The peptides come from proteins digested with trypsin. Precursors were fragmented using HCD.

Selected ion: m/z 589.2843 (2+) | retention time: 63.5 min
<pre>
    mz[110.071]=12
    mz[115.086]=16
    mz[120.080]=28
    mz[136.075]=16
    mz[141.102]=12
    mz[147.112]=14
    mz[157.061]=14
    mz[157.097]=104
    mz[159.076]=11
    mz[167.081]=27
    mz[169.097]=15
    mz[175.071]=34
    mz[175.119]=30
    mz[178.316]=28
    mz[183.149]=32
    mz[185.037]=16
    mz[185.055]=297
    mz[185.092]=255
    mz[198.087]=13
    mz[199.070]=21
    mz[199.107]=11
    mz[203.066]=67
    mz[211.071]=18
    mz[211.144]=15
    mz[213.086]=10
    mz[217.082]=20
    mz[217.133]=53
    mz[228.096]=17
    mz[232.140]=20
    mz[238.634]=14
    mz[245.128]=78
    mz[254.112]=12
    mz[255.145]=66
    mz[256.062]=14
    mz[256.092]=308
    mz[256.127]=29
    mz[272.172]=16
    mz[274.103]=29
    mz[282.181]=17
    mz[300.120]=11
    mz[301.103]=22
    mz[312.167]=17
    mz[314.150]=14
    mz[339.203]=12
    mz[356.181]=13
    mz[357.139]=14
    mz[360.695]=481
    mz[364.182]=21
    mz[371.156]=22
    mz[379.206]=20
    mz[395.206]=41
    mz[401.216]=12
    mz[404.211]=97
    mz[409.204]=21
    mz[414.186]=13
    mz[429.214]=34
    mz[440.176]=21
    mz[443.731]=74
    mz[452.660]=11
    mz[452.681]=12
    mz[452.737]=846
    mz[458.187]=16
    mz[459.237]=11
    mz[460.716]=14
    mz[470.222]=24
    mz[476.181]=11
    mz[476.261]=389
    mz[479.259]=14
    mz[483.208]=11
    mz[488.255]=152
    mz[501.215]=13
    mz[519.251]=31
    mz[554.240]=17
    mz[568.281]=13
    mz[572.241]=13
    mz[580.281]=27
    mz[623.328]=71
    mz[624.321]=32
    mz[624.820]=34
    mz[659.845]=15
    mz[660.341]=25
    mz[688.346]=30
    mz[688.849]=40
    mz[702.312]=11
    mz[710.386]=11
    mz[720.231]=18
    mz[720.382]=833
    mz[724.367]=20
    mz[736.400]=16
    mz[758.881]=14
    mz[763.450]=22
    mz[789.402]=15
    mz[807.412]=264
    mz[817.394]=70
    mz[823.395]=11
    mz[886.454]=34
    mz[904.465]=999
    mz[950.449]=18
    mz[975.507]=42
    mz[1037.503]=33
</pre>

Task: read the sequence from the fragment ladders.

A precursor at m/z 589.2843 with charge 2+ means a neutral mass of 1176.554 Da.

In the y series, reading runs from the C-terminus and begins at water plus a proton (19.018):
y1 175.119: +156.101 = R
y2 232.140: +57.021 = G
y3 379.206: +147.066 = F
y4 476.261: +97.055 = P
y5 623.328: +147.067 = F
y6 720.382: +97.054 = P
y7 807.412: +87.030 = S
y8 904.465: +97.053 = P
y9 975.507: +71.042 = A
Final y -> MH+: 202.05 = a gap that may be D + S (this step gives no order)

b series from the N-terminal end, starting value H+ (1.007):
b2 203.066: +202.059 = a gap that may be A + M, or D + S (this step gives no order)
b3 274.103: +71.037 = A
b4 371.156: +97.053 = P
b5 458.187: +87.031 = S
b7 702.312: +244.125 = a gap that may be F + P, or L/I + M (this step gives no order)

Partial sequence: <202.059>APSPFPFGR.

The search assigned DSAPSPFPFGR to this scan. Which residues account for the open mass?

DS accounts for the 202.059 gap (calc. 202.059).
Calculated mass 1176.556 Da; observed 1176.554 Da.

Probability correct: 99%
Peak labels: y1 175.12; y2 232.14; y3 379.21; y4 476.26; y5 623.33; y5^2+ 312.17; y6 720.38; y6^2+ 360.70; y7 807.41; y7^2+ 404.21; y8 904.47; y8^2+ 452.74; y9 975.51; y9^2+ 488.26; b2 203.07; b3 274.10; b4 371.16; b5 458.19; b7 702.31; y4-17 459.24; y7-18 789.40; y7-18^2+ 395.21; y8-18 886.45; y8-18^2+ 443.73; b2-18 185.06; b3-18 256.09; b5-18 440.18; a2 175.07; prec-18^2+ 580.28; int. AP-28 141.10; int. PS-28 157.10; int. SA 159.08; int. PS-18 167.08; int. AP 169.10; int. PS 185.09; int. PF-28 217.13; int. PF 245.13; int. SAP 256.13; int. PSPF 429.21; F immonium 120.08